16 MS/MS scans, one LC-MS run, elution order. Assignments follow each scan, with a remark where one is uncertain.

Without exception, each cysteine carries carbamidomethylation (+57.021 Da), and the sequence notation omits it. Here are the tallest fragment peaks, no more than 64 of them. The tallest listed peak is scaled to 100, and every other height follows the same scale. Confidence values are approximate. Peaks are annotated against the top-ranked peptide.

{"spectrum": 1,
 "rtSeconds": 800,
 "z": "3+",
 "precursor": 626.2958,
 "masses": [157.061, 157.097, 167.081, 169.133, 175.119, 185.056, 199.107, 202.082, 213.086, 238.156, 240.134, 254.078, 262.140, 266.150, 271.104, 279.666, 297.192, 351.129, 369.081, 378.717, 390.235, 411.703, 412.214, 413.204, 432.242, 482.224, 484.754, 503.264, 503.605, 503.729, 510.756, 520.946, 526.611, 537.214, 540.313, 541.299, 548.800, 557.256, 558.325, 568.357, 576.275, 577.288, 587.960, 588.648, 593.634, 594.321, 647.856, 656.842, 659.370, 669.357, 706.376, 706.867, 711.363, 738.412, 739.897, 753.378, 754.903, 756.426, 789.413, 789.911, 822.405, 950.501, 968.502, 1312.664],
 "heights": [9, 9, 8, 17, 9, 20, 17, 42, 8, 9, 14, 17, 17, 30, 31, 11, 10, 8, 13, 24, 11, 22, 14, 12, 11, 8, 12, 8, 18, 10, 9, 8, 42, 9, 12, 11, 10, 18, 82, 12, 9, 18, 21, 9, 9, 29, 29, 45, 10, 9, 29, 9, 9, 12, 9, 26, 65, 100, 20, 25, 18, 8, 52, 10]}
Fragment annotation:
185.056	b2-NH3
199.107	int(PT)
202.082	b2
213.086	int(PD)
262.140	y2
271.104	b3-H3PO4
279.666	y5++
297.192	int(PAK)
369.081	b3
378.717	y7++
390.235	y3
413.204	int(PVSE)
484.754	y9++
503.605	y14+++
540.313	y5-H2O
541.299	y5-NH3
548.800	y10++
558.325	y5
593.634	prec-H3PO4+++
656.842	y12++
659.370	y6
706.376	y13++
738.412	y7-H2O
754.903	y14++
756.426	y7
789.413	y15-H3PO4++
789.911	y15-H3PO4++ M+1
950.501	y9-H2O
968.502	y9
1312.664	y12
Possible sequences:
* SNS[+79.9663]PVSEKPDPTPAKDK	very high

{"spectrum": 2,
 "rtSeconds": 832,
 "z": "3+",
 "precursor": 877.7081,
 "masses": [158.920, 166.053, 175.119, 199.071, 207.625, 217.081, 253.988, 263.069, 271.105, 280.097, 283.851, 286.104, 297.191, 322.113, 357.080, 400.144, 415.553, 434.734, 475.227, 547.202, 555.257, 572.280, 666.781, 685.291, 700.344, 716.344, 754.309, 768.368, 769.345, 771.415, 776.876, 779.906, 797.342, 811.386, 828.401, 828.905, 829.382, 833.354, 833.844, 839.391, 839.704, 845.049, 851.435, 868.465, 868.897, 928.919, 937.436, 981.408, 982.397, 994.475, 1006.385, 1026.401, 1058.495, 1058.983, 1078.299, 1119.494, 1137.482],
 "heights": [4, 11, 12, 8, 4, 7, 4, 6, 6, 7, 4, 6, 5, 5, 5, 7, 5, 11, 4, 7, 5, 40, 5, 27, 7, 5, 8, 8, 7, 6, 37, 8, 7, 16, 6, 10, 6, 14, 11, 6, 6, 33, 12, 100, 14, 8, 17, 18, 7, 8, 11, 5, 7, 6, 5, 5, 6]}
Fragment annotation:
175.119	y1
199.071	int(SE-H2O)
217.081	int(SE)
271.105	b4-H2O
297.191	int(PAK)
400.144	b5-H2O
434.734	y8++
475.227	y4
547.202	b6
555.257	y5-NH3
572.280	y5
685.291	int(PRDNSD)
768.368	y14-NH3++
769.345	a8
771.415	y7
776.876	y14++
797.342	b8
811.386	y15-H3PO4++
845.049	prec-H3PO4+++
851.435	y8-NH3
868.465	y8
868.897	y16-H3PO4++
937.436	y17-H3PO4++
1058.495	y19-H3PO4++
Possible sequences:
* GGSSEELHDS[+79.9663]PRDNSDPAKPGNER	high

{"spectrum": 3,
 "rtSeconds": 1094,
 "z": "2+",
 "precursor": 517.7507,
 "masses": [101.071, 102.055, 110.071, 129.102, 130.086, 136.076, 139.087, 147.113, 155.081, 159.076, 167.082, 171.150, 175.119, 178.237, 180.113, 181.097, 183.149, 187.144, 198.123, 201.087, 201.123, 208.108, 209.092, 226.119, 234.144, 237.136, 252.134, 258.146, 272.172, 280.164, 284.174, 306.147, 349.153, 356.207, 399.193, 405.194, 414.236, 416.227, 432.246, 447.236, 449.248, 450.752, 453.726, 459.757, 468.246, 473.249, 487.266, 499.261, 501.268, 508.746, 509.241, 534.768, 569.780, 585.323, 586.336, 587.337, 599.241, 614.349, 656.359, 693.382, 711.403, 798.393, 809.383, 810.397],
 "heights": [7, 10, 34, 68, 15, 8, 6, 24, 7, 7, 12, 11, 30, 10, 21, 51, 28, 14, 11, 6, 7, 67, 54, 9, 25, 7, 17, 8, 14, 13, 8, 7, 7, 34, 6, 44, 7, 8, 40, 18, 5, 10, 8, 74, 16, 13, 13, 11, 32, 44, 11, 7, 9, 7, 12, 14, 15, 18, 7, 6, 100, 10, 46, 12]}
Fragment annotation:
101.071	a1
129.102	y1-H2O
130.086	y1-NH3
147.113	y1
198.123	a2
208.108	b2-H2O
209.092	b2-NH3
226.119	b2
234.144	y2
306.147	b3-NH3
356.207	y7-H3PO4++
405.194	y7++
414.236	y4-H2O
432.246	y4
501.268	y5-H3PO4
508.746	prec-H2O++
509.241	prec-NH3++
599.241	y5
614.349	y6-H3PO4
711.403	y7-H3PO4
809.383	y7
Possible sequences:
* QPPIS[+79.9663]PTSK	very high

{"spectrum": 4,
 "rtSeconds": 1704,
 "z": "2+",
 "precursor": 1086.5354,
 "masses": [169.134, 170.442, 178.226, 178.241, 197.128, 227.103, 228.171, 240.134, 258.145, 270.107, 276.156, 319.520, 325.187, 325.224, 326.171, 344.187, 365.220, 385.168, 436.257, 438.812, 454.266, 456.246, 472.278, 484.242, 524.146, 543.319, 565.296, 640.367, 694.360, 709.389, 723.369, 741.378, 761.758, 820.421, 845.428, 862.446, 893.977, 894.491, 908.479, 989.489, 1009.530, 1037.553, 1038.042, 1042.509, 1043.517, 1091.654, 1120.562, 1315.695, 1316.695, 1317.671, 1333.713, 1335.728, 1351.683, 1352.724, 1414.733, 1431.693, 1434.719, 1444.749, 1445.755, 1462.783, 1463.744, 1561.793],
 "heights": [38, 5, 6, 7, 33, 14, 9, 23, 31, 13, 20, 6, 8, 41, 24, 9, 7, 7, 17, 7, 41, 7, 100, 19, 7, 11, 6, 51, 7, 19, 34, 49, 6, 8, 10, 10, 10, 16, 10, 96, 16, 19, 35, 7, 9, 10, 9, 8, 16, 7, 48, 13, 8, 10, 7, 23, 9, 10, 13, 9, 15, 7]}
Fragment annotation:
169.134	int(PV-CO)
197.128	int(PV)
227.103	int(EP)
228.171	int(VK)
258.145	y2-H2O
270.107	b3-H2O
276.156	y2
325.187	int(PVQ)
325.224	int(PVK)
326.171	int(EPV)
365.220	int(PAPV)
385.168	b4
454.266	y4-H2O
456.246	a5
472.278	y4
484.242	b5
543.319	y5
640.367	y6
709.389	y7-H3PO4
723.369	b7-H2O
741.378	b7
820.421	b8-H2O
908.479	y9-H3PO4
1009.530	y10-H3PO4
1037.553	prec-H3PO4++
1042.509	y19-NH3++
1333.713	y13-H3PO4
1431.693	y13
1434.719	b14-H3PO4
Possible sequences:
* ASEPVKEPVQTAQS[+79.9663]PAPVEK	very high

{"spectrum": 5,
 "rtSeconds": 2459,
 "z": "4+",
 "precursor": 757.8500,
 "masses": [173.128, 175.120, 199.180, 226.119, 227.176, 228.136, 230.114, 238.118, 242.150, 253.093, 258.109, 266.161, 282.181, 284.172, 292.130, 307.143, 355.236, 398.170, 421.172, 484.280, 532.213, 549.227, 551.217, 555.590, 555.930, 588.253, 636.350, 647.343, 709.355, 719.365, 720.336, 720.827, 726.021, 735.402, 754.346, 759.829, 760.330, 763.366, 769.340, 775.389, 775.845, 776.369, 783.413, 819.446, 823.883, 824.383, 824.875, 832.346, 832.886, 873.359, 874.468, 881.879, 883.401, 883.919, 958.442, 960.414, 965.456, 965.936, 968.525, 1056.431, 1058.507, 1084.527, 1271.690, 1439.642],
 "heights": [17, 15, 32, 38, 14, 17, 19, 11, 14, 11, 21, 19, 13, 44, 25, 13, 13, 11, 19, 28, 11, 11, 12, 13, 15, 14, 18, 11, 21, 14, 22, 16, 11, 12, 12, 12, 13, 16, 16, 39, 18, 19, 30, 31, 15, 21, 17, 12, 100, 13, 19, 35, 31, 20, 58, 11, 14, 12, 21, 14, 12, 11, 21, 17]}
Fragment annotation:
199.180	a2
227.176	b2
266.161	y2-H2O
284.172	y2
355.236	b3
398.170	int(PQGD)
421.172	int(QEY)
484.280	b4
588.253	y16+++
647.343	b5
709.355	y6-NH3
720.336	y14-H3PO4++
775.389	b6
783.413	y7
832.886	y16-H3PO4++
873.359	y16-NH3++
874.468	b7
881.879	y16++
883.401	y17-H3PO4++
968.525	y9
1439.642	y14-H3PO4
Possible sequences:
* ILQEYQVQYTPQGDS[+79.9663]DDGKGNQTVHK	high

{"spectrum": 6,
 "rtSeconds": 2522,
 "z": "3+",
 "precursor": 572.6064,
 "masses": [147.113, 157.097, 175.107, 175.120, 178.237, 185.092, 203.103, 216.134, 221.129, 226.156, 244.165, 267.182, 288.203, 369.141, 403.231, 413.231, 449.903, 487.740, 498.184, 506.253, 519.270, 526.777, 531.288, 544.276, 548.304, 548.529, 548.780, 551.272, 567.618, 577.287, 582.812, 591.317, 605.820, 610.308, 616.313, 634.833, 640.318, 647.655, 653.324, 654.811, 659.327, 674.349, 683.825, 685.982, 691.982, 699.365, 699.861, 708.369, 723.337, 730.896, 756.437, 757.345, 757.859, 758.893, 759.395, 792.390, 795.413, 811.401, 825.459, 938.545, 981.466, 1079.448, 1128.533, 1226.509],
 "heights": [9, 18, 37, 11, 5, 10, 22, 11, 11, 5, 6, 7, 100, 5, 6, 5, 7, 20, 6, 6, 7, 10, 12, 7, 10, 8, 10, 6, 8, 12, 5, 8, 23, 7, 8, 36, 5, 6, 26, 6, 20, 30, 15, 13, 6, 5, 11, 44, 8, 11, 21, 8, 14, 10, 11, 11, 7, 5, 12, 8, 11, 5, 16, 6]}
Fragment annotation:
175.107	a2
175.120	y1
185.092	b2-H2O
203.103	b2
226.156	int(PK)
288.203	y2
403.231	y3
413.231	y7-H3PO4++
531.288	y4
544.276	b10-H3PO4++
591.317	y10-H3PO4++
634.833	y11-H3PO4++
683.825	y11++
708.369	y12-H3PO4++
756.437	y6
758.893	y13-H3PO4++
759.395	y13-H3PO4++ M+1
825.459	y7-H3PO4
938.545	y8-H3PO4
Possible sequences:
* TTFSENLS[+79.9663]PKQDIR	very high

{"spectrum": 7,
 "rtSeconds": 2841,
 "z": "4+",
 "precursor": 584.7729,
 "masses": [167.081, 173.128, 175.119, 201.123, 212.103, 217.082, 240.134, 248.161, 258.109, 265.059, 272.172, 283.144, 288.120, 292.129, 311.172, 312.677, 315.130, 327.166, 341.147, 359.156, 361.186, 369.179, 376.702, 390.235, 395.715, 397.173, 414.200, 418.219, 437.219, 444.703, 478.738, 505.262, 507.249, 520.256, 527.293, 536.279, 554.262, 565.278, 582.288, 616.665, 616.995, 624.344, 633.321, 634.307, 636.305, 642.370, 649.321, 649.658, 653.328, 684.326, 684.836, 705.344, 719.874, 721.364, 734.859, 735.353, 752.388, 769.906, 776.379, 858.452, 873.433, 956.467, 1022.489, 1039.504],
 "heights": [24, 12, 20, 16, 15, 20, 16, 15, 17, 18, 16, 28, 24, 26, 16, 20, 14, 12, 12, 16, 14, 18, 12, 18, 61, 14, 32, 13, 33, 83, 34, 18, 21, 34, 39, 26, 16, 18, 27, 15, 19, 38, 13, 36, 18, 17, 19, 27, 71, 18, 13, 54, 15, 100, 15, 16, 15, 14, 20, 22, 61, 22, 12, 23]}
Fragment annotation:
240.134	int(PAA)
248.161	y2
258.109	int(DAA)
288.120	int(TDA)
315.130	b3
359.156	int(TDAA)
369.179	int(PAAE)
390.235	y4
397.173	b4-NH3
414.200	b4
437.219	y9++
478.738	y10-H3PO4++
505.262	y5
582.288	b6
634.307	y6
636.305	b7-NH3
653.328	b7
705.344	y7
752.388	b8
776.379	y8
873.433	y9
956.467	y10-H3PO4
1022.489	b11-NH3
1039.504	b11
Possible sequences:
* QADVPAAVTDAAATT[+79.9663]PAAEDAATK	high

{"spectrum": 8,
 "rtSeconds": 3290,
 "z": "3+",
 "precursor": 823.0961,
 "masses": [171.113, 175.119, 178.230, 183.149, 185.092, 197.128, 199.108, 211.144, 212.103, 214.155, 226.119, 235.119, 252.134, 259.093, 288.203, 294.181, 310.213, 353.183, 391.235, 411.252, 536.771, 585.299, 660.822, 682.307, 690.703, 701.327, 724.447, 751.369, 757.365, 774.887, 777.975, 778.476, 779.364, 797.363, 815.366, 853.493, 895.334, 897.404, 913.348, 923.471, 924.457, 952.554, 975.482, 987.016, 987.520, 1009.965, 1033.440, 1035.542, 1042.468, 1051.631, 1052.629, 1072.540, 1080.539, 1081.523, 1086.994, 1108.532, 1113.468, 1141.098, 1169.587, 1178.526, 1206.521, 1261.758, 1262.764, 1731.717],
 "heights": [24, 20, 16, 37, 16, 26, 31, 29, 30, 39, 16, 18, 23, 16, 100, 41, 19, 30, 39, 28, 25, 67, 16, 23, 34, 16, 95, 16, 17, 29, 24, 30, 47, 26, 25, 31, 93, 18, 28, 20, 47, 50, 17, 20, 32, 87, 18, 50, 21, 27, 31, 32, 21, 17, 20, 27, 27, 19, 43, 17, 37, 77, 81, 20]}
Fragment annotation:
294.181	int(PPV)
310.213	int(VPI)
353.183	int(GTPP)
391.235	int(PPVP)
724.447	y7
777.975	y15++
778.476	y15++ M+1
815.366	b9-H3PO4
853.493	y8
895.334	b9-H2O
913.348	b9
952.554	y9
1051.631	y10
1052.629	y10 M+1
1108.532	b12-H3PO4
1178.526	a12
1206.521	b12
1261.758	y12
1262.764	y12 M+1
Possible sequences:
* RS[+79.9663]SSGEAGTPPVPIVVEPARPGVK	very low
* RSSS[+79.9663]GEAGTPPVPIVVEPARPGVK	very low
* RSS[+79.9663]SGEAGTPPVPIVVEPARPGVK	very low
The fragments leave the site open.

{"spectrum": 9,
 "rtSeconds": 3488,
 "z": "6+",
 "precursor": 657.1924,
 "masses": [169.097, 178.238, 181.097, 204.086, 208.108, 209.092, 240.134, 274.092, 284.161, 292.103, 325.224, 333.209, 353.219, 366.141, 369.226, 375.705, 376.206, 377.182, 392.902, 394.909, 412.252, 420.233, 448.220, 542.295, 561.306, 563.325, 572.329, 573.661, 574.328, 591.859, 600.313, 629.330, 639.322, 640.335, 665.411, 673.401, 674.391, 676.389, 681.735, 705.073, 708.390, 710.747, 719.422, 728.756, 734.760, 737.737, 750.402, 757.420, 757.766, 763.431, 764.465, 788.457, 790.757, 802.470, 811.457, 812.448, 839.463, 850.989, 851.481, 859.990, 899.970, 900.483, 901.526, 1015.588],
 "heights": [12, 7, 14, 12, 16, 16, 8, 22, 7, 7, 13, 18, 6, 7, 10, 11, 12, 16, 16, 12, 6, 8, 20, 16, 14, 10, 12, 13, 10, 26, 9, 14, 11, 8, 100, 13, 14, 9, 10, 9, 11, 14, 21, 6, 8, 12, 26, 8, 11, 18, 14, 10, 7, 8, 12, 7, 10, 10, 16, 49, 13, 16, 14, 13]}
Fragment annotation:
169.097	int(PA)
208.108	b2-H2O
209.092	b2-NH3
240.134	int(PAA)
284.161	int(SPV)
325.224	int(PVK)
333.209	y6++
353.219	int(PAAL)
369.226	y3
377.182	b4-NH3
394.909	y11+++
448.220	b5-NH3
561.306	b6-NH3
572.329	b12-H3PO4++
573.661	y17+++
591.859	y11++
665.411	y6
673.401	b7-H2O
674.391	b7-NH3
681.735	y20+++
710.747	y21+++
719.422	y14++
763.431	y23+++
811.457	y16++
850.989	y17-H2O++
851.481	y17-NH3++
859.990	y17++
901.526	y8
Possible sequences:
* QPPAALIKPASS[+79.9663]PPSQSASPVKPPSPGTPALHVPAKPPR	low
* QPPAALIKPAS[+79.9663]SPPSQSASPVKPPSPGTPALHVPAKPPR	very low
* QPPAALIKPASSPPSQSAS[+79.9663]PVKPPSPGTPALHVPAKPPR	very low
The fragments leave the site open.

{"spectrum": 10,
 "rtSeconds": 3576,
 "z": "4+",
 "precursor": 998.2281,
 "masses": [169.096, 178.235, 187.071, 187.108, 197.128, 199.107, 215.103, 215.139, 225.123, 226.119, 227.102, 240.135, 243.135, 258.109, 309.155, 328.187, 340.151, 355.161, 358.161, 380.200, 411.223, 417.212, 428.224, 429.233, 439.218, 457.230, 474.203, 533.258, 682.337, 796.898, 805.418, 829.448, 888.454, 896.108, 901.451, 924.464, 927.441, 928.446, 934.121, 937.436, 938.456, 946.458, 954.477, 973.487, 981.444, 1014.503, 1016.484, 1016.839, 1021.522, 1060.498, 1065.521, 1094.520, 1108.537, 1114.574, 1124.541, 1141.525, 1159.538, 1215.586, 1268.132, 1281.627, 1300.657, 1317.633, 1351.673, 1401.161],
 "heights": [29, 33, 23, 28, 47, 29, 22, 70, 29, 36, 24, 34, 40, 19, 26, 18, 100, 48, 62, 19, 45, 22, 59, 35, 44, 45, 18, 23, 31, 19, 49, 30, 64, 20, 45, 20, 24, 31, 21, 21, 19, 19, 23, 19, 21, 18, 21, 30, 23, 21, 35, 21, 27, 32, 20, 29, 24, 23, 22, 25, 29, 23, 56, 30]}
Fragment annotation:
215.139	a2
225.123	b2-H2O
240.135	int(APA)
243.135	b2
328.187	int(IDV)
340.151	b3-H2O
358.161	b3
429.233	a4
439.218	b4-H2O
457.230	b4
533.258	y4
796.898	y15-NH3++
805.418	y15++
829.448	y7
888.454	y17-H3PO4++
928.446	y17-H2O++
934.121	y27+++
937.436	y17++
1124.541	y22-H3PO4++
1281.627	y12-H2O
1351.673	y27-H3PO4++
Possible sequences:
* EIDVLEFGESAPAASKENSAAPS[+79.9663]PGRPQSASPAKEEQK	low

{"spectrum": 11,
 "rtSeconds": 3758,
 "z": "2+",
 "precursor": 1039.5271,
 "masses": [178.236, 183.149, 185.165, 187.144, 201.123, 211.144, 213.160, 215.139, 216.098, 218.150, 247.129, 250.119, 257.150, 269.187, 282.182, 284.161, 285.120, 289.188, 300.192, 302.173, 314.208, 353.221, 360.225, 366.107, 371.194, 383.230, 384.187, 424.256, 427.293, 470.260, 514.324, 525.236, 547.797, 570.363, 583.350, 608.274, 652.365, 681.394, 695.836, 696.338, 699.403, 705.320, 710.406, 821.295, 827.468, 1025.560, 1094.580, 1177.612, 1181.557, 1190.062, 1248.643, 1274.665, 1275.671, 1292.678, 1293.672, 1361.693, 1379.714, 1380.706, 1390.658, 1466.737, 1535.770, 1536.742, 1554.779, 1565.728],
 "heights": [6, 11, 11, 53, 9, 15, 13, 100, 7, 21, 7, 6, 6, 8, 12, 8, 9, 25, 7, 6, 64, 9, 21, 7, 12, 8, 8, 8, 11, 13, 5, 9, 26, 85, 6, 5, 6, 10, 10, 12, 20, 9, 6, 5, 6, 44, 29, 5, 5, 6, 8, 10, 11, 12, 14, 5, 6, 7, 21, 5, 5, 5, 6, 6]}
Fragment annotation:
183.149	int(PL-CO)
185.165	int(LV-CO)
187.144	a2
201.123	y2-NH3
211.144	int(PL)
213.160	int(LV)
215.139	b2
218.150	y2
282.182	int(PLA)
289.188	y3
300.192	int(VLS)
314.208	b3
353.221	int(PLAA)
360.225	y4
366.107	int(PTS[+79.9663])
424.256	int(PLAAA)
427.293	b4
514.324	b5
547.797	y11-H3PO4++
570.363	y6
583.350	b6-H2O
681.394	y7-H2O
695.836	y13++
696.338	y13++ M+1
699.403	y7
827.468	y8
1025.560	y10
1094.580	y11-H3PO4
1292.678	y13-H3PO4
1293.672	y13-H3PO4 M+1
1379.714	y14-H3PO4
1380.706	y14-H3PO4 M+1
1390.658	y13
Possible sequences:
* TLVLSSSPTS[+79.9663]PTQEPLAAAK	very high

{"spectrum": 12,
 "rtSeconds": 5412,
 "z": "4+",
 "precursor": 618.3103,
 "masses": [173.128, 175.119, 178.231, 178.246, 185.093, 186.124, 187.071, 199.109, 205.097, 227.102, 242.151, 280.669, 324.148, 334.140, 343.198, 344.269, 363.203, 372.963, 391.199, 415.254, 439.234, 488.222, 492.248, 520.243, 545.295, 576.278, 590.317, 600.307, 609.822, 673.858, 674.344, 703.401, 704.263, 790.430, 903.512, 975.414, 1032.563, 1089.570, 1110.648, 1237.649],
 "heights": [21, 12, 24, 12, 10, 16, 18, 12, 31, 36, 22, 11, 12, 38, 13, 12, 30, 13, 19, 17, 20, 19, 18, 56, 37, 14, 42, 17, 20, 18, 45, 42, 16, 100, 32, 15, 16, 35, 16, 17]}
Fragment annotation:
186.124	int(GK)
187.071	int(GE)
199.109	int(PE-CO)
205.097	int(FG)
227.102	int(PE)
242.151	b2
334.140	int(FGE)
343.198	y6-H2O++
545.295	y10++
590.317	y5
609.822	y11-H2O++
673.858	y12-H2O++
674.344	y12-NH3++
703.401	y6
704.263	b6-H2O
790.430	y7
903.512	y8
975.414	b9-H2O
1032.563	y9
1089.570	y10
Possible sequences:
* QLS[+79.9663]PESLGTLQFGELSLGKEEK	moderate
* QLSPES[+79.9663]LGTLQFGELSLGKEEK	very low
The fragments leave the site open.

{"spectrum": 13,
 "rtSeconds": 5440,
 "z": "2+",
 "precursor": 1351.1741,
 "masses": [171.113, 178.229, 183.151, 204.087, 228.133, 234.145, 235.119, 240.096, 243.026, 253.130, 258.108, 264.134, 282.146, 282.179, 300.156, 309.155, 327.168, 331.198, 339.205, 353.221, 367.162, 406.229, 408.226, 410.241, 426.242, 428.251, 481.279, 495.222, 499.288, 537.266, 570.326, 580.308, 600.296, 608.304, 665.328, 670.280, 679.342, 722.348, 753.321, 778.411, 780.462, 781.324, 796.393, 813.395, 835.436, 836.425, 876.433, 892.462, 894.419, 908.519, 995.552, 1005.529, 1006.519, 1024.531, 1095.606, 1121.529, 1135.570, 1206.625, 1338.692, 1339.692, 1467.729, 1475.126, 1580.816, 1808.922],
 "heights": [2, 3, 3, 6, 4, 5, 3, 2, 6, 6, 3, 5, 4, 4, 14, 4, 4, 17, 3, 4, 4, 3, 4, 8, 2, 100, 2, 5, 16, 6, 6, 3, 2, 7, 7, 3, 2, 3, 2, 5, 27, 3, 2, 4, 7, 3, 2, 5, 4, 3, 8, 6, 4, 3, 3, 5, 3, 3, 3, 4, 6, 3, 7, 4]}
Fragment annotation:
171.113	b2
228.133	int(LN)
234.145	y2
240.096	int(EQ-H2O)
258.108	int(EQ)
264.134	int(PPS-H2O)
282.146	int(PPS)
327.168	b4-H3PO4
331.198	y3
339.205	int(QPL)
353.221	int(PLAA)
410.241	y4-H2O
428.251	y4
481.279	y5-H2O
499.288	y5
570.326	y6
780.462	y8
908.519	y9
995.552	y10
1121.529	b10
1338.692	y13
1339.692	y13 M+1
1467.729	y14
1580.816	y15
Possible sequences:
* VASS[+79.9663]VEQLNIIEDEVSQPLAAPPSK	low
* VAS[+79.9663]SVEQLNIIEDEVSQPLAAPPSK	very low
The fragments leave the site open.

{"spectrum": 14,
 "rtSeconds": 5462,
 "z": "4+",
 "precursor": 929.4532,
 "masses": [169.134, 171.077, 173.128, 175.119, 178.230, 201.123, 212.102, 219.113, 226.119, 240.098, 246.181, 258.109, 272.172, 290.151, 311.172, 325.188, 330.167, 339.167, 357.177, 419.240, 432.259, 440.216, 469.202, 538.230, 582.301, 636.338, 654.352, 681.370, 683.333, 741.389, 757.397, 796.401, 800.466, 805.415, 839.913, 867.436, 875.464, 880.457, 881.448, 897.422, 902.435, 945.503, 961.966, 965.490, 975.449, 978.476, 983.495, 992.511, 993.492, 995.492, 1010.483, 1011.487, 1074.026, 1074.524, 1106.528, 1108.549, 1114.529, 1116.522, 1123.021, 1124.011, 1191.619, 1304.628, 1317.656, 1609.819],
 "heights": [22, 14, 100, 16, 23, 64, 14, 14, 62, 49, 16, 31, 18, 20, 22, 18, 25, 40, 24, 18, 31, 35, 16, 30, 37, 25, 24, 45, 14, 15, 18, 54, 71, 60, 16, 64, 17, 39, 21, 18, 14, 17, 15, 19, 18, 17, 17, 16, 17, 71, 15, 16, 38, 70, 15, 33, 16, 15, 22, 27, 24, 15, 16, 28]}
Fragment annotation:
173.128	a2
201.123	b2
212.102	int(PGG)
246.181	y2
325.188	int(PGGI)
330.167	b3
432.259	y3
440.216	int(PGGID)
469.202	int(PQAGD)
636.338	b7-H2O
654.352	b7
796.401	y14-H2O++
800.466	y7
805.415	y14++
839.913	y15-H3PO4++
965.490	b10-H2O
983.495	b10
1074.026	y20-H3PO4++
1074.524	y20-H3PO4++ M+1
1123.021	y20++
1317.656	y25-H3PO4++
1609.819	y14
Possible sequences:
* SIEPGGIDITLSSSLPQAGDS[+79.9663]PPEDNKEPGTLWVK	high

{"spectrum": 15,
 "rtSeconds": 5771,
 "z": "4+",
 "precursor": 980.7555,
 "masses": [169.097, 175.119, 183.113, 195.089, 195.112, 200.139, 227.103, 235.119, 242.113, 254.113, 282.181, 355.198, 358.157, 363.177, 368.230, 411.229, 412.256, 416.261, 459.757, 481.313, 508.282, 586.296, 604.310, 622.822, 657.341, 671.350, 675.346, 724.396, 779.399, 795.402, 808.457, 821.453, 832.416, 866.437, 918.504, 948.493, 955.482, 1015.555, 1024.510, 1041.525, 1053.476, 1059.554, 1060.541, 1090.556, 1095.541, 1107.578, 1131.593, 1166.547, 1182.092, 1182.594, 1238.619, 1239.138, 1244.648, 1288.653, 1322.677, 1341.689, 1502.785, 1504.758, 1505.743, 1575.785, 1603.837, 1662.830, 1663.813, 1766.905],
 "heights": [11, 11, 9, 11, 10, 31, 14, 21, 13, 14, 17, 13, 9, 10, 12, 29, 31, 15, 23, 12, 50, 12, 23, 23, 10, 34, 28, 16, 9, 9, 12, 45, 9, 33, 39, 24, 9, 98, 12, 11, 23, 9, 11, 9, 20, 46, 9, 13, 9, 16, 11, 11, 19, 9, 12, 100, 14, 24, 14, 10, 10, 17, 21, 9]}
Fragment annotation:
200.139	y2-H2O
242.113	b3-H3PO4
282.181	int(LPA)
355.198	b4-H3PO4
411.229	y8++
412.256	y4
459.757	y9++
508.282	y10++
604.310	int(PPPPSQ)
724.396	y7
821.453	y8
918.504	y9
1015.555	y10
1244.648	y27-NH3++
Possible sequences:
* TAS[+79.9663]LPAIPNPFPELTGAAPGSPPSVAPSSLPPPPSQPPAK	very low
* T[+79.9663]ASLPAIPNPFPELTGAAPGSPPSVAPSSLPPPPSQPPAK	very low
* TASLPAIPNPFPELTGAAPGS[+79.9663]PPSVAPSSLPPPPSQPPAK	very low
The fragments leave the site open.

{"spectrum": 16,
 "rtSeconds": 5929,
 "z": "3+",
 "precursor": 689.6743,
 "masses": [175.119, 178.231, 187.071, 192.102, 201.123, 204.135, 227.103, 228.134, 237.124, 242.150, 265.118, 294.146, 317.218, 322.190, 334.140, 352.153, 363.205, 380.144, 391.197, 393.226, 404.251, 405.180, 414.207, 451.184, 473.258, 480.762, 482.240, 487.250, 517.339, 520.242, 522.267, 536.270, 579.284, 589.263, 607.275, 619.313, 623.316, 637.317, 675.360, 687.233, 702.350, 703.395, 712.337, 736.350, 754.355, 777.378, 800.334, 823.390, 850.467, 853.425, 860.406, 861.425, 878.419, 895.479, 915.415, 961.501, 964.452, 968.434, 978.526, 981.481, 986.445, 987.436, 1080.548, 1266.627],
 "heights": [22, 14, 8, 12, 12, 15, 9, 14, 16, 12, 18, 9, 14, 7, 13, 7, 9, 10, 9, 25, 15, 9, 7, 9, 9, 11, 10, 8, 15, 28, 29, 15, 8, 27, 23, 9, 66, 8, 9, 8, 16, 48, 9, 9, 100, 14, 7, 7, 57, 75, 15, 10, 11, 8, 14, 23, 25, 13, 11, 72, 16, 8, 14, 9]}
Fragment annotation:
204.135	y2
294.146	b3-H3PO4
317.218	y3
334.140	int(FGE)
391.197	b4-H3PO4
404.251	y4
480.762	y9-H2O++
517.339	y5
520.242	b5-H3PO4
607.275	b6-H3PO4
687.233	b6-H2O
703.395	y7
777.378	b8-H3PO4
850.467	y8
878.419	b9-H3PO4
961.501	y9-NH3
978.526	y9
1266.627	b12-H3PO4
Possible sequences:
* [-17.0265]-QLS[+79.9663]PESLGTLQFGELSLGK	very high
Looks chimeric with: YTSALTYDAVQVMTEAFR (3+, m/z 689.34): y1 175.119, b2 265.118, y2 322.190, y3 393.226, y4 522.267, b5 536.270, y5 623.316, b6 637.317, y6 754.355, y7 853.425, b8 915.415, y8 981.481, b9 986.445, y9 1080.548

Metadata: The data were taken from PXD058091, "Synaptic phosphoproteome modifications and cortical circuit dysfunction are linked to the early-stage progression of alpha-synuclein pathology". The sample material stems from Mus musculus. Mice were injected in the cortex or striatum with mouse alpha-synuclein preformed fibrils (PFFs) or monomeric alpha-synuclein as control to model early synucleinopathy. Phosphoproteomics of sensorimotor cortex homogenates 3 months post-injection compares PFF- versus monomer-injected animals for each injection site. The peptides result from digestion with trypsin. The instrument was Orbitrap Fusion Lumos, and the fragmentation method was HCD.